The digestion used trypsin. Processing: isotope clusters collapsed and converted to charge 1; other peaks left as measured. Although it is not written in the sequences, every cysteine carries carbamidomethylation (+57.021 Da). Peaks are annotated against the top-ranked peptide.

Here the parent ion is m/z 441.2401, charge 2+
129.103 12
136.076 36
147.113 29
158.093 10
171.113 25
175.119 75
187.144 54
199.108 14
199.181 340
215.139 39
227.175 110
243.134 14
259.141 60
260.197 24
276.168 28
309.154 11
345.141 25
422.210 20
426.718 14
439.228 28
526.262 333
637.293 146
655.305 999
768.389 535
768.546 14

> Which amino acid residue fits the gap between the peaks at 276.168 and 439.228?
The distance between the peaks is 163.060, which fits the residue mass of tyrosine (Y), 163.063.

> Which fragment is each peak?
175.119 = y1+; 276.168 = y2+; 439.228 = y3+; 526.262 = y4+; 655.305 = y5+; 768.389 = y6+; 227.175 = b2+; 158.093 = y1-NH3+; 259.141 = y2-NH3+; 637.293 = y5-H2O+; 199.181 = a2+; 215.139 = LE-CO internal; 243.134 = LE internal; 136.076 = imm. Y

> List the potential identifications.
ILESYTR, probability 99%

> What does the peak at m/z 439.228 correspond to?
m/z 439.228 is identified as y3+, representing the last 3 residues (YTR), charge 1+.

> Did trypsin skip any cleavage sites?
No.

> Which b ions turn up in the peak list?
b2.